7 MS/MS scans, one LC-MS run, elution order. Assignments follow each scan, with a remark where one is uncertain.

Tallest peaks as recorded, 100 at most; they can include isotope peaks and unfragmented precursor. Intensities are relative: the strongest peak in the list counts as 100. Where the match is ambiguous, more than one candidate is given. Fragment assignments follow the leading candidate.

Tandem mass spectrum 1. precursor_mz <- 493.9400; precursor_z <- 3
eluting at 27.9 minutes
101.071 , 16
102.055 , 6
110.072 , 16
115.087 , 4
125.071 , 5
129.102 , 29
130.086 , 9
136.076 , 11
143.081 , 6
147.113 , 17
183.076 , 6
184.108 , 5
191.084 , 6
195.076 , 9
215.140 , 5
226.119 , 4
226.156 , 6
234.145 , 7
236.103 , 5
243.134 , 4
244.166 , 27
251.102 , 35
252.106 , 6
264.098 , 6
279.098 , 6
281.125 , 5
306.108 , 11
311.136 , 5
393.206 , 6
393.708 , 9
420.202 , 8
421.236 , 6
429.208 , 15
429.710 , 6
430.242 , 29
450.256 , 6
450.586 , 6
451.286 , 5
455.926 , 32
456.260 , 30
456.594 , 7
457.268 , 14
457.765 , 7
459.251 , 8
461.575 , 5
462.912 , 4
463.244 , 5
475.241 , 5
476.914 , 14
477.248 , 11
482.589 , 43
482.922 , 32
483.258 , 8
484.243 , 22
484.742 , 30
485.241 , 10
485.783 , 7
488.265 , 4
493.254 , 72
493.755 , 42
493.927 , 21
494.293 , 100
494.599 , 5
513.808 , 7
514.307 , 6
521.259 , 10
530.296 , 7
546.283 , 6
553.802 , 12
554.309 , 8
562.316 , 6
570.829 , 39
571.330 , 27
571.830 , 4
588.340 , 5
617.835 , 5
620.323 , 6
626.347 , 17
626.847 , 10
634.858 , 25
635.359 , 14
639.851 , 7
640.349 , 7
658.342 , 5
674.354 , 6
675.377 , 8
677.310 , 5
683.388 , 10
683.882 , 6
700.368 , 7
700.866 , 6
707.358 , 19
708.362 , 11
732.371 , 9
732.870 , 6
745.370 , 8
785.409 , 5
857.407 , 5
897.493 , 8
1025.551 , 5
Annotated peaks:
mz,ion
147.113,y1
244.166,y2
530.296,y5
513.808,y9(2+)
570.829,y10(2+)
634.858,y11(2+)
683.388,y12(2+)
455.926,y12(3+)
129.102,y1-H2O
130.086,y1-NH3
226.156,y2-H2O
640.349,y6-H2O
562.316,y10-NH3(2+)
626.347,y11-NH3(2+)
195.076,b2-NH3
546.283,b10-NH3(2+)
184.108,a2
488.265,prec-NH3(3+)
101.071,imm(Q)
456.260,y12(3+)+i
456.594,y12(3+)+2i
514.307,y9(2+)+i
571.330,y10(2+)+i
571.830,y10(2+)+2i
626.847,y11-NH3(2+)+i
635.359,y11(2+)+i
Best hit: NPQNIRVQASQPK (0.99)

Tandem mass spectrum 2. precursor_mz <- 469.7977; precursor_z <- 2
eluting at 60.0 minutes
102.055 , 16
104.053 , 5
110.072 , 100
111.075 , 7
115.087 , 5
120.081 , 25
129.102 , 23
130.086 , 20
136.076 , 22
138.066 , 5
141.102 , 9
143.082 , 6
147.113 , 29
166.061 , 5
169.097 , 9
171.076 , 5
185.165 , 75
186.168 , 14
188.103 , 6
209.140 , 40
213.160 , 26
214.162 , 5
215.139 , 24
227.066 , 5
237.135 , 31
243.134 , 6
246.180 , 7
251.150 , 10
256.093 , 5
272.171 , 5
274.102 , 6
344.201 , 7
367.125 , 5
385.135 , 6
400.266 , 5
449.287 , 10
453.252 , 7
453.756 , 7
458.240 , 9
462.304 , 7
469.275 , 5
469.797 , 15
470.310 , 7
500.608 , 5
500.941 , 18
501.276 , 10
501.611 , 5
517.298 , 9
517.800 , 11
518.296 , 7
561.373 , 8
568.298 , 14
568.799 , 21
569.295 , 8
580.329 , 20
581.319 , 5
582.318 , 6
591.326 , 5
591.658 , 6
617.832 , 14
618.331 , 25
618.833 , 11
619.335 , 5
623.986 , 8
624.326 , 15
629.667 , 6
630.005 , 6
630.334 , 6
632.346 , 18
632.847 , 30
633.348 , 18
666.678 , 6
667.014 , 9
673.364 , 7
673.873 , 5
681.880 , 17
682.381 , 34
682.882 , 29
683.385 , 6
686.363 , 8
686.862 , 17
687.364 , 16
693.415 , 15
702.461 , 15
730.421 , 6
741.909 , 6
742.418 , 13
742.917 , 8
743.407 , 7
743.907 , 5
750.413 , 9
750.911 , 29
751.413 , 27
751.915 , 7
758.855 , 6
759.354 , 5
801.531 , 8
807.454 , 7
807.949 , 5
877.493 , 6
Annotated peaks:
mz,ion
147.113,y1
246.180,y2
702.461,y6
801.531,y7
237.135,b2
449.287,b4
580.329,b5
693.415,b6
129.102,y1-H2O
130.086,y1-NH3
209.140,a2
469.797,prec(2+)
344.201,VLM internal
104.053,imm(M)
110.072,imm(H)
111.075,imm(H)+i
Best hit: HVVLMLVK (0.99)

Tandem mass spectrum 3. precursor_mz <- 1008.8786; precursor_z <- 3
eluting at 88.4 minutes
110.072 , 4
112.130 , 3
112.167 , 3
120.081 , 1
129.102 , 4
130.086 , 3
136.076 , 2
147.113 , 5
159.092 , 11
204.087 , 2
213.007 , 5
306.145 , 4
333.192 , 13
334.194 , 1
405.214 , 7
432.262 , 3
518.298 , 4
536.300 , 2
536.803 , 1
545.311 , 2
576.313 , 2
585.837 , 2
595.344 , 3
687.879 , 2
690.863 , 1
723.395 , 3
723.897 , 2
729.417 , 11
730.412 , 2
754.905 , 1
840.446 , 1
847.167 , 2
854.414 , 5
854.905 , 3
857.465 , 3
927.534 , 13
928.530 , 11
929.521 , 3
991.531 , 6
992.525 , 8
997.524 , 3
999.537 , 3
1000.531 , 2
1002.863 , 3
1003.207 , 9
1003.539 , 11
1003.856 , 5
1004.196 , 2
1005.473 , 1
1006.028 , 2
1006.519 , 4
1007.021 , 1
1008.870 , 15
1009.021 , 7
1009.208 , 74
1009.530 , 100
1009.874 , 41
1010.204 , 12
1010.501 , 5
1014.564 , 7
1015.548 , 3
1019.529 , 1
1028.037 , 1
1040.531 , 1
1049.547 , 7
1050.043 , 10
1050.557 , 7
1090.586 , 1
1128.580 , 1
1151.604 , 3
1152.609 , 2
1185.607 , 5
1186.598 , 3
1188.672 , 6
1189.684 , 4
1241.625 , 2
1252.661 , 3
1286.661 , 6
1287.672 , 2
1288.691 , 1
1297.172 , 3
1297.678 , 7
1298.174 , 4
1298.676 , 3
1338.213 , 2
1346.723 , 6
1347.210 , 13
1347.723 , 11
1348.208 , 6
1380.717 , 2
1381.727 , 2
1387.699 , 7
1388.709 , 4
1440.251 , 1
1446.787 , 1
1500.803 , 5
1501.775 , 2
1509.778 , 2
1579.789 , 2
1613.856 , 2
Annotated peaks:
mz,ion
147.113,y1
333.192,y2
432.262,y3
927.534,y8
1014.564,y9
1151.604,y10
576.313,y10(2+)
1252.661,y11
1380.717,y13
690.863,y13(2+)
754.905,y15(2+)
1381.727,y27(2+)
545.311,b10(2+)
1188.672,b11
687.879,b12(2+)
723.395,b13(2+)
1006.028,b20(2+)
1049.547,b21(2+)
1297.172,b26(2+)
1346.723,b27(2+)
129.102,y1-H2O
130.086,y1-NH3
997.524,y9-NH3
1010.501,y20-NH3(2+)
536.300,b10-H2O(2+)
585.837,b11-H2O(2+)
1040.531,b21-H2O(2+)
1288.691,b26-NH3(2+)
1338.213,b27-NH3(2+)
1002.863,prec-H2O(3+)
1003.207,prec-NH3(3+)
1008.870,prec(3+)
595.344,PPSTLV internal
110.072,imm(H)
136.076,imm(Y)
159.092,imm(W)
334.194,y2+i
536.803,b10-H2O(2+)+i
723.897,b13(2+)+i
928.530,y8+i
1003.539,prec-NH3(3+)+i
1050.043,b21(2+)+i
1152.609,y10+i
1189.684,b11+i
1297.678,b26(2+)+i
1298.174,b26(2+)+2i
1298.676,b26(2+)+3i
Best hit: YVLRAGQTVTVWAAGAGATHSPPSTLVWK (0.99)

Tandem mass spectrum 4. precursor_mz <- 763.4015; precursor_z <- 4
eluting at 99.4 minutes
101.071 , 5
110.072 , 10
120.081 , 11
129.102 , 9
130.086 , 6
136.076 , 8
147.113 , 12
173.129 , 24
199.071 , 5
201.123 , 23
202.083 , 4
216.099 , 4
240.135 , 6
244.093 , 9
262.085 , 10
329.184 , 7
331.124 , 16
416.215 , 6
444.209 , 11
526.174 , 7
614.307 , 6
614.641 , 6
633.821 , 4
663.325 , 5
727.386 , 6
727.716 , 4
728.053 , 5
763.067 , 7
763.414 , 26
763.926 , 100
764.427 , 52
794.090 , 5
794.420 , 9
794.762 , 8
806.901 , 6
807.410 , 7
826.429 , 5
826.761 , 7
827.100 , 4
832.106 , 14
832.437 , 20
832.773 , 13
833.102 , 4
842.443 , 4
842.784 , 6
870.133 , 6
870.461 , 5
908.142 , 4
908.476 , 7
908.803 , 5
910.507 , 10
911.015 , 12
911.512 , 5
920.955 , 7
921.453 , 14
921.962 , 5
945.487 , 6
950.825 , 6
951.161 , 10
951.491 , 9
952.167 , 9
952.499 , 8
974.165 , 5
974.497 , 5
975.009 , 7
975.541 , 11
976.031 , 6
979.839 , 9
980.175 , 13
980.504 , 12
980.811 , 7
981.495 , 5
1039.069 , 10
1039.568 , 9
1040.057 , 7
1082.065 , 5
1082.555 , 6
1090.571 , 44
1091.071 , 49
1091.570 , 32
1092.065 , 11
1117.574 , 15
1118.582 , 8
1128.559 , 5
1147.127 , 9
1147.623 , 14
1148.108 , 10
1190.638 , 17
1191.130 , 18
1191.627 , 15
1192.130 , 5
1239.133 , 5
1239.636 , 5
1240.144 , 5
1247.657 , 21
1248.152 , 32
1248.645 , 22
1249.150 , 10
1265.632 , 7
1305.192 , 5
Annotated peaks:
mz,ion
147.113,y1
910.507,y16(2+)
1039.069,y18(2+)
1090.571,y19(2+)
727.386,y19(3+)
1147.127,y20(2+)
1190.638,y21(2+)
794.090,y21(3+)
1247.657,y22(2+)
832.106,y22(3+)
908.142,y24(3+)
950.825,y26(3+)
979.839,y27(3+)
201.123,b2
329.184,b4
444.209,b5
129.102,y1-H2O
130.086,y1-NH3
1082.065,y19-NH3(2+)
1239.133,y22-NH3(2+)
240.135,b3-H2O
173.129,a2
416.215,a5
202.083,NS internal
216.099,SGA internal
244.093,EN internal
331.124,SGAD internal
101.071,imm(Q)
136.076,imm(Y)
727.716,y19(3+)+i
728.053,y19(3+)+2i
794.420,y21(3+)+i
794.762,y21(3+)+2i
832.437,y22(3+)+i
832.773,y22(3+)+2i
833.102,y22(3+)+3i
908.476,y24(3+)+i
908.803,y24(3+)+2i
911.015,y16(2+)+i
911.512,y16(2+)+2i
951.161,y26(3+)+i
951.491,y26(3+)+2i
980.175,y27(3+)+i
980.504,y27(3+)+2i
1039.568,y18(2+)+i
1091.071,y19(2+)+i
1091.570,y19(2+)+2i
1092.065,y19(2+)+3i
1147.623,y20(2+)+i
1191.130,y21(2+)+i
1191.627,y21(2+)+2i
1192.130,y21(2+)+3i
1239.636,y22-NH3(2+)+i
1240.144,y22-NH3(2+)+2i
1248.152,y22(2+)+i
1248.645,y22(2+)+2i
1249.150,y22(2+)+3i
Best hit: ISGADINSICQESGMLAVRENRYIVLAK (0.99)

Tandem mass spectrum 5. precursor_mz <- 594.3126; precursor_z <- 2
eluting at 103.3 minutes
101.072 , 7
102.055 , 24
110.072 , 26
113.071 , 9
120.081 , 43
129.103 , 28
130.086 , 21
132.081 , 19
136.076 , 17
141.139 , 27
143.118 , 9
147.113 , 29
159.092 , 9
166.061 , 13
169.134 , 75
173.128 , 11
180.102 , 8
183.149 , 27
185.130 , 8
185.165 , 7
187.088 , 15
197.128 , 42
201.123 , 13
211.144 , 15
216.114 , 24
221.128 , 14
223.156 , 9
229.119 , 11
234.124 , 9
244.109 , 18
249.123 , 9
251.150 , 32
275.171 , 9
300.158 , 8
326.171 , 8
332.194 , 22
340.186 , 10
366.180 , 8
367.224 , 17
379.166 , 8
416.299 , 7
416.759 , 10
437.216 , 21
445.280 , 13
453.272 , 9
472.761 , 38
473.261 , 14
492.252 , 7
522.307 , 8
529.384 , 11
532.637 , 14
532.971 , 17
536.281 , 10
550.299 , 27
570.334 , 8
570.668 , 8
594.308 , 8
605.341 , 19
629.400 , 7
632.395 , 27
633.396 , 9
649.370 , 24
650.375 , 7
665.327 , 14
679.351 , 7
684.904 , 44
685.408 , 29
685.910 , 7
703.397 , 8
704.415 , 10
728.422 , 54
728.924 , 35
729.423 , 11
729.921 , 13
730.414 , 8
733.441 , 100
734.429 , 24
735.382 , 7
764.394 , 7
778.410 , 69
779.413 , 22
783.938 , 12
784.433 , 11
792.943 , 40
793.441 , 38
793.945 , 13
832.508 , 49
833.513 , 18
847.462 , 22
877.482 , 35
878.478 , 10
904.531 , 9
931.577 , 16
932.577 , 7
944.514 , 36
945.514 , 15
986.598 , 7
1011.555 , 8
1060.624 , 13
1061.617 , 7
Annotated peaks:
mz,ion
147.113,y1
379.166,y3
492.252,y4
847.462,y7
944.514,y8
472.761,y8(2+)
244.109,b2
129.103,y1-H2O
130.086,y1-NH3
216.114,a2
594.308,prec(2+)
102.055,imm(E)
159.092,imm(W)
473.261,y8(2+)+i
945.514,y8+i
Best hit: GWPLELICEK (0.45) / GWPLELLCEK (0.45)

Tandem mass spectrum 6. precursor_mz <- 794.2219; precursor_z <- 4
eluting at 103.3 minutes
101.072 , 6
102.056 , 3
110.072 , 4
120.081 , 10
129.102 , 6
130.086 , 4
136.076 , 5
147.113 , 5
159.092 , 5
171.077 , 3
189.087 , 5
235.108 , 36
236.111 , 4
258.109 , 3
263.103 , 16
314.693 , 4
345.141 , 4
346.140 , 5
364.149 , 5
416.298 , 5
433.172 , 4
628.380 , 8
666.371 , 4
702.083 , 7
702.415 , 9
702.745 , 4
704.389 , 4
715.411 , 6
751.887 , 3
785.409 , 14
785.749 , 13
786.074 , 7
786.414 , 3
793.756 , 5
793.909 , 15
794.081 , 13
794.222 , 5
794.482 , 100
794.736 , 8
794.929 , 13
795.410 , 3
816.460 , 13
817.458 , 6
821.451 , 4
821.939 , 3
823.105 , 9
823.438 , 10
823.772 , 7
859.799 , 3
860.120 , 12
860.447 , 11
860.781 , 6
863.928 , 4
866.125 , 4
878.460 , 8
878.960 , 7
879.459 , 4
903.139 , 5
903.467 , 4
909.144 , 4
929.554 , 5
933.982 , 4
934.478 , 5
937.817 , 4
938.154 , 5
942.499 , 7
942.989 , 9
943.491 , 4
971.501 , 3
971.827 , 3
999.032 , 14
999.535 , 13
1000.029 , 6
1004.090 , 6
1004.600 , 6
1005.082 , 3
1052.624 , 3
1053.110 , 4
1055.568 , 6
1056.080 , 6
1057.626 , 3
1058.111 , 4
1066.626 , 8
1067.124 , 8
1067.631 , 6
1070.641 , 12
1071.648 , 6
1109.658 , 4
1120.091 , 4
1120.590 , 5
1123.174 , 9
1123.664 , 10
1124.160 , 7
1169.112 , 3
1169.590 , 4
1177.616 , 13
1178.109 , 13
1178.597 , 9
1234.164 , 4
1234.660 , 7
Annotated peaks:
mz,ion
147.113,y1
416.298,y3
628.380,y5
314.693,y5(2+)
715.411,y6
816.460,y7
929.554,y8
1004.090,y19(2+)
1052.624,y20(2+)
702.083,y20(3+)
1070.641,b9
1066.626,b20(2+)
1123.174,b21(2+)
129.102,y1-H2O
130.086,y1-NH3
1057.626,b20-H2O(2+)
1058.111,b20-NH3(2+)
794.222,prec(4+)
136.076,imm(Y)
702.415,y20(3+)+i
702.745,y20(3+)+2i
817.458,y7+i
1004.600,y19(2+)+i
1067.124,b20(2+)+i
1067.631,b20(2+)+2i
1071.648,b9+i
Best hit: ILIRPLYSNPPLNGARIAATILTSPDLRK (0.90)

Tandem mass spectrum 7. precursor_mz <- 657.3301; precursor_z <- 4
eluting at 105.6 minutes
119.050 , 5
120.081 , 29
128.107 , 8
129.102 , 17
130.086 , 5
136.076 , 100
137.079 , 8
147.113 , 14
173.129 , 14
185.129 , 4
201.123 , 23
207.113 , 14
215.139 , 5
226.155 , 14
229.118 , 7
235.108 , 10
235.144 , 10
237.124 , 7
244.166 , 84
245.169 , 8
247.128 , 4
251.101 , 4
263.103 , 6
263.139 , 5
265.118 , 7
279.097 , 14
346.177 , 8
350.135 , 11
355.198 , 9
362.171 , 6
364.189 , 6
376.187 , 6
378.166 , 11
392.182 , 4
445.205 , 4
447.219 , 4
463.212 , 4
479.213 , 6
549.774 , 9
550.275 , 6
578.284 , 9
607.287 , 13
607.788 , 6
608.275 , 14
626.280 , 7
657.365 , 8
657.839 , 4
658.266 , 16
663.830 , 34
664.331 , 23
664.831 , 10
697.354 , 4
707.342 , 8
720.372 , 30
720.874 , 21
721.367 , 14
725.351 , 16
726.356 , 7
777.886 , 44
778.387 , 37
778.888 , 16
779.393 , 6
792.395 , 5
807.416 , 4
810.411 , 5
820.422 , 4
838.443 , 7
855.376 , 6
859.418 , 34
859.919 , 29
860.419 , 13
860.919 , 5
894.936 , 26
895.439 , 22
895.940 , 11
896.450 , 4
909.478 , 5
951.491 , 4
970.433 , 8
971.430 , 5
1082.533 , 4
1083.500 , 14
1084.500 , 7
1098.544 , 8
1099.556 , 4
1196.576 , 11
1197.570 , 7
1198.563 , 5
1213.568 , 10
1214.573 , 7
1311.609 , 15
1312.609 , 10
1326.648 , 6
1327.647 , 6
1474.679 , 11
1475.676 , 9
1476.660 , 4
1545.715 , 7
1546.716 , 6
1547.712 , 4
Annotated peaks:
mz,ion
147.113,y1
244.166,y2
807.416,y6
1098.544,y8
549.774,y8(2+)
1213.568,y9
607.287,y9(2+)
1326.648,y10
663.830,y10(2+)
720.372,y11(2+)
777.886,y12(2+)
859.418,y13(2+)
894.936,y14(2+)
1082.533,y17(2+)
201.123,b2
364.189,b3
578.284,b5
725.351,b6
838.443,b7
909.478,b8
129.102,y1-H2O
130.086,y1-NH3
226.155,y2-H2O
355.198,y3-H2O
346.177,b3-H2O
707.342,b6-H2O
820.422,b7-H2O
173.129,a2
697.354,a6
185.129,LA internal
207.113,AY-CO internal
229.118,DI internal
235.108,AY internal
235.144,YV-CO internal
237.124,TY-CO internal
251.101,YD-CO internal
263.103,DF internal
263.139,YV internal
265.118,TY internal
279.097,YD internal
350.135,AYD internal
362.171,VDF internal
376.187,DFL internal
378.166,YVD internal
392.182,YDI internal
479.213,TYVD internal
120.081,imm(F)
136.076,imm(Y)
137.079,imm(Y)+i
245.169,y2+i
550.275,y8(2+)+i
607.788,y9(2+)+i
664.331,y10(2+)+i
664.831,y10(2+)+2i
720.874,y11(2+)+i
726.356,b6+i
778.387,y12(2+)+i
778.888,y12(2+)+2i
779.393,y12(2+)+3i
859.919,y13(2+)+i
860.419,y13(2+)+2i
860.919,y13(2+)+3i
895.439,y14(2+)+i
895.940,y14(2+)+2i
1099.556,y8+i
1214.573,y9+i
1327.647,y10+i
Best hit: VTYVDFLAYDILDQYRMFEPK (0.99)

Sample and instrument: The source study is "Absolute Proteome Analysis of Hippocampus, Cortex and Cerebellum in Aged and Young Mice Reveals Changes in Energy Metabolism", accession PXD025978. Material from Mus musculus was analysed. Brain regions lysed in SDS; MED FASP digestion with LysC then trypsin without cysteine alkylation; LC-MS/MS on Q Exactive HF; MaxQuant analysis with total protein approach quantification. Conditions of this sample: strain: C57BL/10J; extract: SDS lysate, MED FASP LysC and trypsin digest. The enzyme used for digestion was trypsin. Data were collected with HCD fragmentation on Q Exactive HF.